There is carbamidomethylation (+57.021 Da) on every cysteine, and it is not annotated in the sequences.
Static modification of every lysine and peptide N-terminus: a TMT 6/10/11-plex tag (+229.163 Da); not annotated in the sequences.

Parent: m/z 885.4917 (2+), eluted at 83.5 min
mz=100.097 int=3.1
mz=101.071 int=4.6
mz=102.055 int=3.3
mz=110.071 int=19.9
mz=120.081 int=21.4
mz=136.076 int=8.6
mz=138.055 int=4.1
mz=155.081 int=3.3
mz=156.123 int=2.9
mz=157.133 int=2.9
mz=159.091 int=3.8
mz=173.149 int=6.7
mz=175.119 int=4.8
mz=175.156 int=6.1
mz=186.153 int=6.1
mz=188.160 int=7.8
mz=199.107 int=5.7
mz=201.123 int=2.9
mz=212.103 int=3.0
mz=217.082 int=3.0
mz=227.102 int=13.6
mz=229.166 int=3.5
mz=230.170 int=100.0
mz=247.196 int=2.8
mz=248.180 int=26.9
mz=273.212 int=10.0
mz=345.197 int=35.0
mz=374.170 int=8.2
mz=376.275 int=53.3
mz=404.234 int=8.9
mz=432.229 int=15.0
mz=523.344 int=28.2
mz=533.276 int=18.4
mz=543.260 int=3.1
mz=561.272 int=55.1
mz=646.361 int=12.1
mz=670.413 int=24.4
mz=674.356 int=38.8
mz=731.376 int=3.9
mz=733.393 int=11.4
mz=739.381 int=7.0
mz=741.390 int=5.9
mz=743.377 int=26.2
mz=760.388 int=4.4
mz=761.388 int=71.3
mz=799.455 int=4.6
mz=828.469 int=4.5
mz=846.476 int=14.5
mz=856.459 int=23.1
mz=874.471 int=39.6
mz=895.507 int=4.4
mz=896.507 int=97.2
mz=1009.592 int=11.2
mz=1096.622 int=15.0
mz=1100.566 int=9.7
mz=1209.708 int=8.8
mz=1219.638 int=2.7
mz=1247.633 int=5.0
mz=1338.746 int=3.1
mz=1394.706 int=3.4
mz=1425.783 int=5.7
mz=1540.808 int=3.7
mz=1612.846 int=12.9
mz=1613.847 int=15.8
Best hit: DSELSLPEFFK, very strong, 99%
Modified residues: only the fixed ones
Share of listed intensity explained: 81%
Bond coverage: 10 of 10
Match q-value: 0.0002
Protein match: Potassium channel tetramerisation domain containing 12.2 (LOC100696715, A0A669C0Z0)
Order not fixed by the main ion series: none
Peaks accounted for:
mz=100.097 int=3.1 (?)
mz=101.071 int=4.6 (?)
mz=102.055 int=3.3 (Imm-E)
mz=110.071 int=19.9 (?)
mz=120.081 int=21.4 (Imm-F)
mz=136.076 int=8.6 (?)
mz=138.055 int=4.1 (?)
mz=155.081 int=3.3 (?)
mz=156.123 int=2.9 (?)
mz=157.133 int=2.9 (?)
mz=159.091 int=3.8 (?)
mz=173.149 int=6.7 (?)
mz=175.119 int=4.8 (?)
mz=175.156 int=6.1 (?)
mz=186.153 int=6.1 (?)
mz=188.160 int=7.8 (?)
mz=199.107 int=5.7 (int. PE-CO)
mz=201.123 int=2.9 (int. LS)
mz=212.103 int=3.0 (?)
mz=217.082 int=3.0 (int. SE)
mz=227.102 int=13.6 (int. PE)
mz=229.166 int=3.5 (?)
mz=230.170 int=100.0 (intact tag)
mz=247.196 int=2.8 (?)
mz=248.180 int=26.9 (?)
mz=273.212 int=10.0 (?)
mz=345.197 int=35.0 (b1)
mz=374.170 int=8.2 (int. PEF)
mz=376.275 int=53.3 (y1)
mz=404.234 int=8.9 (a2)
mz=432.229 int=15.0 (b2)
mz=523.344 int=28.2 (y2)
mz=533.276 int=18.4 (a3)
mz=543.260 int=3.1 (b3-H2O)
mz=561.272 int=55.1 (b3)
mz=646.361 int=12.1 (a4)
mz=670.413 int=24.4 (y3)
mz=674.356 int=38.8 (b4)
mz=731.376 int=3.9 (?)
mz=733.393 int=11.4 (a5)
mz=739.381 int=7.0 (?)
mz=741.390 int=5.9 (?)
mz=743.377 int=26.2 (b5-H2O)
mz=760.388 int=4.4 (?)
mz=761.388 int=71.3 (b5)
mz=799.455 int=4.6 (y4)
mz=828.469 int=4.5 (?)
mz=846.476 int=14.5 (a6)
mz=856.459 int=23.1 (b6-H2O)
mz=874.471 int=39.6 (b6)
mz=895.507 int=4.4 (?)
mz=896.507 int=97.2 (y5)
mz=1009.592 int=11.2 (y6)
mz=1096.622 int=15.0 (y7)
mz=1100.566 int=9.7 (b8)
mz=1209.708 int=8.8 (y8)
mz=1219.638 int=2.7 (a9)
mz=1247.633 int=5.0 (b9)
mz=1338.746 int=3.1 (y9)
mz=1394.706 int=3.4 (b10)
mz=1425.783 int=5.7 (y10)
mz=1540.808 int=3.7 (?)
mz=1612.846 int=12.9 (?)
mz=1613.847 int=15.8 (?)

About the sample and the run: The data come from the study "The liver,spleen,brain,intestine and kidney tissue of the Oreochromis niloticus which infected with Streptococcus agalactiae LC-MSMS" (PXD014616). Sample origin: Oreochromis niloticus niloticus. Digest: trypsin. Acquisition details: instrument Q Exactive, fragmentation HCD.